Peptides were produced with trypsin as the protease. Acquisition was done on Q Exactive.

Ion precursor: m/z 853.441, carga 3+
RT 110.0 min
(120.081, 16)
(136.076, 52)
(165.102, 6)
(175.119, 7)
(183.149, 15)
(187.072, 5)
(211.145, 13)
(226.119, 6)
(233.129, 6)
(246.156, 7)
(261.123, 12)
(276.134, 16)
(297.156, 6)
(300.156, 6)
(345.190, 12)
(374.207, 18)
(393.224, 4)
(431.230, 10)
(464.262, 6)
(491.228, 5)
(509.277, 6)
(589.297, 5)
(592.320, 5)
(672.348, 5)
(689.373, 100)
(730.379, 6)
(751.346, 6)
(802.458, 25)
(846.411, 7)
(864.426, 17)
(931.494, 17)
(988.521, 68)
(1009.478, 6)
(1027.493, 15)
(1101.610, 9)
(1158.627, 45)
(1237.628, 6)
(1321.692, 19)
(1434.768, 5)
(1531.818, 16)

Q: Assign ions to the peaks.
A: 120.081 is Imm-F; 136.076 is Imm-Y; 175.119 is y1; 183.149 is int. PL-CO; 187.072 is int. GE; 211.145 is int. PL; 226.119 is int. PQ; 233.129 is int. PY-CO; 246.156 is y2; 261.123 is int. PY; 276.134 is b2; 297.156 is int. PQA; 300.156 is int. LGE; 345.190 is y6²⁺; 374.207 is int. PYI; 393.224 is y3; 431.230 is int. PLYG; 464.262 is y4; 491.228 is b5; 592.320 is y5; 672.348 is y6-NH3; 689.373 is y6; 751.346 is b7; 802.458 is y7; 846.411 is b8-H2O; 864.426 is b8; 931.494 is y8; 988.521 is y9; 1009.478 is b9-H2O; 1027.493 is b9; 1101.610 is y10; 1158.627 is y11; 1237.628 is b11; 1321.692 is y12; 1434.768 is y13; 1531.818 is y14

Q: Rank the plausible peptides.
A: FQAGSPYIYPLYGLGELPQAFAR
ID confidence: 99%

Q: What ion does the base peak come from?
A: m/z 689.373 is labelled y6, which refers to the last 6 residues (PQAFAR), charge 1+.

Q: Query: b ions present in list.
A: b2, b5, b7, b8, b9 and b11.

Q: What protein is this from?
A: Guanosine nucleotide diphosphate dissociation inhibitor (A0A3Q7ERE1), residues 333 to 355; number of other genes with the same peptide: 1.